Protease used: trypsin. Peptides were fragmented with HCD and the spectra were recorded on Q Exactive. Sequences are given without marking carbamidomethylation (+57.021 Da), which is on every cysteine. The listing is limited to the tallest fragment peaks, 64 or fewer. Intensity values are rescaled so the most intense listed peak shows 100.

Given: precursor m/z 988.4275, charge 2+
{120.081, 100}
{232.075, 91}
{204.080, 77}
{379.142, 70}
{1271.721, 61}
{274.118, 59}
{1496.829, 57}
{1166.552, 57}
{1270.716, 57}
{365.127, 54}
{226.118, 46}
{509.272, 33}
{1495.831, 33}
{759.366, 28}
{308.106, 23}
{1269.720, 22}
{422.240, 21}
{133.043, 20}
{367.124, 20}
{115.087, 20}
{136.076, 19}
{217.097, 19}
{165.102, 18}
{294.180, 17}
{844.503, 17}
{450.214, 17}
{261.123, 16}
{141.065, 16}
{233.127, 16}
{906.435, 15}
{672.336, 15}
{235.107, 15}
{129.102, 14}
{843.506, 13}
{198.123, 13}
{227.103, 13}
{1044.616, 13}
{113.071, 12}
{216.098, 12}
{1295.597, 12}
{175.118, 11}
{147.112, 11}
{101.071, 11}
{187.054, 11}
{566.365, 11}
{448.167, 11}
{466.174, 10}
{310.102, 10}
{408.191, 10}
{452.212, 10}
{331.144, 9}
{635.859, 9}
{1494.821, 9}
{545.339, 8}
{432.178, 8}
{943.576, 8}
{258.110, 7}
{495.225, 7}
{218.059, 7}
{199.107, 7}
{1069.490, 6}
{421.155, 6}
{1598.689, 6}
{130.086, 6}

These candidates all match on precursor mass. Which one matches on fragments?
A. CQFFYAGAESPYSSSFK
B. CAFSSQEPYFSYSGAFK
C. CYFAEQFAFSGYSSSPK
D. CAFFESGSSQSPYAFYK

Answer: B
b and y ions matched to peaks: 2 for A, 13 for B, 1 for C and 3 for D.

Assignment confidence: 99%
Fragment annotation: y1 +K (147.112); y2 +F (294.180); y4 +GA (422.240); y5 +S (509.272); y6 +Y (672.336); y7 +S (759.366); y8 +F (906.435); y9 +Y (1069.490); y10 +P (1166.552); y11 +E (1295.597); b2 +CA (232.075); b3 +F (379.142); b4 +S (466.174); y1-H2O (129.102); y1-NH3 (130.086); b4-H2O (448.167); a1 (133.043); a2 (204.080); EP-CO internal (199.107); SQ internal (216.098); FS-H2O internal (217.097); EP internal (227.103); PY-CO internal (233.127); FS internal (235.107); QE internal (258.110); PY internal (261.123); PYF internal (408.191); PYFS internal (495.225); immonium Q (101.071); immonium F (120.081); immonium Y (136.076)